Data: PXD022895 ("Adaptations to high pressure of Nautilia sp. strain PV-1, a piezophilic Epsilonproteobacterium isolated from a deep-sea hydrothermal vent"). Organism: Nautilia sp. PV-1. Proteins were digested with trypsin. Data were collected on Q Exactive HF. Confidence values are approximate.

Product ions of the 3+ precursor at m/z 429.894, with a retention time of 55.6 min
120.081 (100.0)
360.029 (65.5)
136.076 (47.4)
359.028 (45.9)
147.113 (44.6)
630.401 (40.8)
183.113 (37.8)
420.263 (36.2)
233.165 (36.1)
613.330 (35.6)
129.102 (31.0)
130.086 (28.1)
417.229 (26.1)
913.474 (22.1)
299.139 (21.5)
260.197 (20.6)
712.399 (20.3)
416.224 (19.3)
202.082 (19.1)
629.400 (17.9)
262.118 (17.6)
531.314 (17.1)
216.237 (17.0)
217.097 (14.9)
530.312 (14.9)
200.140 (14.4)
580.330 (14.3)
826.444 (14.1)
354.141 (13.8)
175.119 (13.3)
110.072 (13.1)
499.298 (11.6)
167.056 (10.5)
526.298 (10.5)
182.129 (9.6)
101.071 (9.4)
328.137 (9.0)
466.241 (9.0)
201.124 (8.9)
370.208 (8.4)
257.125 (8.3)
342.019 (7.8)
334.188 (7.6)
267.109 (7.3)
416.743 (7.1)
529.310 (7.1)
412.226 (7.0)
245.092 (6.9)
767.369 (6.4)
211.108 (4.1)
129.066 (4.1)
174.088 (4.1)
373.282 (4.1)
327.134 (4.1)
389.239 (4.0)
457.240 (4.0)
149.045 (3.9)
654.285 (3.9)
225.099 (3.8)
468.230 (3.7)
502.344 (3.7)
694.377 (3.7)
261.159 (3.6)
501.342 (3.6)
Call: IFNSNVSHELK (prob. 99%)
Mods: none; Elemental formula: C57H90N16O18; Share of listed intensity explained: 37%; Backbone bonds with an ion: 9 of 10; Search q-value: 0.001; Source protein: histidine kinase (NAMH_0248, B9L7R5); Residues: 150-160
Peaks accounted for: imm F at 120.08; y1 at 147.11; a2 at 233.17; y5 at 613.33; y1-H2O at 129.10; y1-NH3 at 130.09; y8 at 913.47; y2 at 260.20; y6 at 712.40; y7 at 826.44; SHE internal at 354.14; imm H at 110.07; y4 at 526.30; y3 at 389.24; y8++ at 457.24; b2 at 261.16